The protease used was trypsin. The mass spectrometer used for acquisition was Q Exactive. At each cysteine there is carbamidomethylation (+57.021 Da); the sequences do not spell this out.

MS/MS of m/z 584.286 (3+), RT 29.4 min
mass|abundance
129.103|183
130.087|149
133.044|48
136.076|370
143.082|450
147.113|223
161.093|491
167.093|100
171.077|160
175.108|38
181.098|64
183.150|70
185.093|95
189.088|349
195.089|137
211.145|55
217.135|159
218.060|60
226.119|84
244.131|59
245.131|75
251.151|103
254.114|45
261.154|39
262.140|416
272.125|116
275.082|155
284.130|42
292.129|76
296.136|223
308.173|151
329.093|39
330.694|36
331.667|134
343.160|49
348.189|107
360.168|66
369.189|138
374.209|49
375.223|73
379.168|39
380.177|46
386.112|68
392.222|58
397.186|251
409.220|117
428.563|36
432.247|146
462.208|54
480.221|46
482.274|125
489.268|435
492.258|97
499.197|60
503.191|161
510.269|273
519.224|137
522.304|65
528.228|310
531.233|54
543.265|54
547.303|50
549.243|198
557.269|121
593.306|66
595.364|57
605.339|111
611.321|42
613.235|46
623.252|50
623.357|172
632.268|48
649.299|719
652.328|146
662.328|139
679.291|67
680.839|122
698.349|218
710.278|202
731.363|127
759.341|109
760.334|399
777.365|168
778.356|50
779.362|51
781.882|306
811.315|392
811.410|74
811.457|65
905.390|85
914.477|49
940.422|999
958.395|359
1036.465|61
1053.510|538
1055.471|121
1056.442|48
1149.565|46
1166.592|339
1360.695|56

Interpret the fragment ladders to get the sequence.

Neutral precursor mass: 1749.836 Da, from m/z 584.286 at charge 3+.

y-ion series, C-terminus onward, starting at 19.018 (water plus a proton):
y1 147.113: +128.095 = K
y2 262.140: +115.027 = D
y3 375.223: +113.083 = L/I
y4 432.247: +57.024 = G
y5 489.268: +57.021 = G
y6 649.299: +160.031 = C(+57.02)
y7 777.365: +128.066 = Q
y8 940.422: +163.057 = Y
y9 1053.510: +113.088 = L/I
y10 1166.592: +113.082 = L/I
What is left from the last y ion to MH+: 584.25 = unidentified residues

Here is the b series, read from the N-terminus and starting from a proton (1.007):
b2 189.088: +188.081 = a gap (could be G + M, or S + T, in either order)
b(n) 698.349: +509.261 = unidentified residues

Joining the ladders at b 189.088 and y 1166.592: 396.17 = unidentified residues

Partial sequence: [188.081][396.17]LLYQCGGLDK. Any L could be I.

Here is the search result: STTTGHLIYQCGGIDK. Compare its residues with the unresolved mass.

The gap of 188.081 is ST, calculated 188.080.
The gap of 396.17 is TTGH, calculated 396.176.
Whole peptide: calculated 1749.836 Da, measured 1749.836.

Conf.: confident
Fragment ions:
129.103,y1-H2O
130.087,y1-NH3
133.044,immonium C(cam)
136.076,immonium Y
147.113,y1
161.093,a2
167.093,internal GH-CO
171.077,b2-H2O
189.088,b2
195.089,internal GH
218.060,internal CG
244.131,y2-H2O
251.151,internal HL
262.140,y2
272.125,b3-H2O
275.082,internal CGG
284.130,b6-H2O 2+
292.129,internal YQ
296.136,internal TGH
308.173,internal GHL
343.160,internal GGID
375.223,y3
380.177,y7-H2O 2+
397.186,internal TTGH
409.220,internal TGHL
432.247,y4
489.268,y5
543.265,b10-NH3 2+
632.268,y6-NH3
649.299,y6
652.328,y11 2+
680.839,y12 2+
698.349,b7
731.363,y13 2+
759.341,y7-H2O
760.334,y7-NH3
777.365,y7
781.882,y14 2+
940.422,y8
1053.510,y9
1149.565,y10-NH3
1166.592,y10
Probable co-eluting peptide: LPFTSCDSGGK [z=2] - b2 211.145, y3 261.154, y4 348.189, y6 623.252, y7 710.278, y9 958.395